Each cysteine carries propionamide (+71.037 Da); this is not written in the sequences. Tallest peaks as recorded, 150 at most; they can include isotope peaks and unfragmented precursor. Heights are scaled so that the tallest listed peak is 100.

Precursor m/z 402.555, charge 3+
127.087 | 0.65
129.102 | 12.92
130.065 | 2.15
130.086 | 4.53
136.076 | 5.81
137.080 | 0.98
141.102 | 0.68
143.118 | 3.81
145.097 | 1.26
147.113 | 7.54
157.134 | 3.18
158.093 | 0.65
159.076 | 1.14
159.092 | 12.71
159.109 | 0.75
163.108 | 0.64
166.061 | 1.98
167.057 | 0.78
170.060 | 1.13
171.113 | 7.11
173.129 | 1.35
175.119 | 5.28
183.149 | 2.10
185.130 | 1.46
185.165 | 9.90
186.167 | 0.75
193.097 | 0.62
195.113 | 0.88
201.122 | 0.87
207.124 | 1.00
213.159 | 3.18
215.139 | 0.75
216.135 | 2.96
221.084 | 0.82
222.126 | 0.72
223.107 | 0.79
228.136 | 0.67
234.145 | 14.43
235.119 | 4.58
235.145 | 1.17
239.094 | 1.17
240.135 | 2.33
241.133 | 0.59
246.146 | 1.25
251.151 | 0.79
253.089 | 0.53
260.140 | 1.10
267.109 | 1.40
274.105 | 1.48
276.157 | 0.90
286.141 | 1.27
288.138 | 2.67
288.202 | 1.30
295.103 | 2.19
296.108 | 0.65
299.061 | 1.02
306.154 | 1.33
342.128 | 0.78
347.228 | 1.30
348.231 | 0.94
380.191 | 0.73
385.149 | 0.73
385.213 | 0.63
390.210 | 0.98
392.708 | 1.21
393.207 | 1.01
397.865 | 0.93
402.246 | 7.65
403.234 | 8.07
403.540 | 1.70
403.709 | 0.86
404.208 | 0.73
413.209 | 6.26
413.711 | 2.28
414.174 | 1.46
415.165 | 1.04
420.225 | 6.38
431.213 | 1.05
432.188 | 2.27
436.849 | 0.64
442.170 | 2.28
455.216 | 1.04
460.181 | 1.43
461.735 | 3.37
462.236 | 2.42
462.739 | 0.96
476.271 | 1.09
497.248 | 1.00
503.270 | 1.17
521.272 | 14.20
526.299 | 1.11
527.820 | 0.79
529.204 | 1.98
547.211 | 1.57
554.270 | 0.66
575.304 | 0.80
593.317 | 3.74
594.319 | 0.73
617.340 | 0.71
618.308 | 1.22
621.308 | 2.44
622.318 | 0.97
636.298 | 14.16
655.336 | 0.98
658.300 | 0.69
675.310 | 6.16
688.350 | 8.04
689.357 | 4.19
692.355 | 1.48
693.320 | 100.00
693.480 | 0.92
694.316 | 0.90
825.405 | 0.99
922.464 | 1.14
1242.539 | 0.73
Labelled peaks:
m/z 234.145: y2+
m/z 521.272: b10-H2O++
m/z 129.102: y1-H2O+
m/z 185.165: a2+
m/z 688.350: y6+
m/z 147.113: y1+
m/z 413.209: y7++
m/z 130.086: y1-NH3+
m/z 689.357: y6+ iso1
m/z 461.735: y8++
m/z 213.159: b2+
m/z 216.135: y2-H2O+
m/z 462.236: y8++ iso1
m/z 413.711: y7++ iso1
m/z 306.154: int(APH)
m/z 347.228: y3+
m/z 922.464: y8+
m/z 476.271: y4+
m/z 455.216: int(PDEL)
m/z 825.405: y7+
m/z 462.739: y8++ iso2
m/z 342.128: int(PDE)
m/z 186.167: a2+ iso1
Proposed peptide: VLAPHPDELSK
Conf.: almost certain, 99%
Modified residues: none
Explained intensity: 28%
Bonds covered: 8 of 10
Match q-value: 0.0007
Termini: one end was not made by the enzyme

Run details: The protease used was trypsin. Instrument and fragmentation method: Orbitrap Exploris 240, HCD.